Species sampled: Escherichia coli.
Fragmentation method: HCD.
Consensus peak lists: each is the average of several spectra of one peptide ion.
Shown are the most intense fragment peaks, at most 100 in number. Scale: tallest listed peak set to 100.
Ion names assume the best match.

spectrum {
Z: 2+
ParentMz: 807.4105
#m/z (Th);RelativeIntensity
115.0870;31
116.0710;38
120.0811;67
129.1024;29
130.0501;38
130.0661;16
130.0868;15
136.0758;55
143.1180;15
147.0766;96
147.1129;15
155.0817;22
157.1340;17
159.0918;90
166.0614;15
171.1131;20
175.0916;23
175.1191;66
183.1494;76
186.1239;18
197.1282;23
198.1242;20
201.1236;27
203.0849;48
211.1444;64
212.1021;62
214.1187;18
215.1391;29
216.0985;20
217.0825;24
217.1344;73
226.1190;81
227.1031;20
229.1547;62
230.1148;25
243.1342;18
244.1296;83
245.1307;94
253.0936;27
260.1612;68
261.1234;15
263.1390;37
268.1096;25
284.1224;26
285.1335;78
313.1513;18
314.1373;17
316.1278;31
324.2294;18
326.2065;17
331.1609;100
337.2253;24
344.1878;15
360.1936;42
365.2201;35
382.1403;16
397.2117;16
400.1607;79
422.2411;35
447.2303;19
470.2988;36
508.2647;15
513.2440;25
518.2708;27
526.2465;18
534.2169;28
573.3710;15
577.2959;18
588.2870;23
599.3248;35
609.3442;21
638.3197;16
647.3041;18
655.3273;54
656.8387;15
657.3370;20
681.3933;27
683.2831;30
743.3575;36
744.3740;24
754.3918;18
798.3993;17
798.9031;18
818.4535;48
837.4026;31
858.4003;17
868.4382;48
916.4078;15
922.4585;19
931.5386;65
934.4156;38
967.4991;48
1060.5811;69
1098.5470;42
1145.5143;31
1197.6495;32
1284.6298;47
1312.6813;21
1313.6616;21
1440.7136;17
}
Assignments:
175.0916: a2
175.1191: y1
203.0849: b2
573.3710: y5
599.3248: y10++
656.8387: y11++
657.3370: y11++ M+1
683.2831: b6
798.3993: parent-H2O++
798.9031: parent-NH3++
818.4535: y7
931.5386: y8
1060.5811: y9
1197.6495: y10
1312.6813: y11
Best match: MAVDHEINMVSLVR [90%]
PTMs: none; Chemical formula: C68H116N20O21S2; Monoisotopic mass: 1612.8065 Da; Explained intensity: 15%; Backbone bonds with an ion: 8 of 13; Species: Escherichia coli; Order not fixed by the main ion series: M1-A2, N8-M9, V10-V13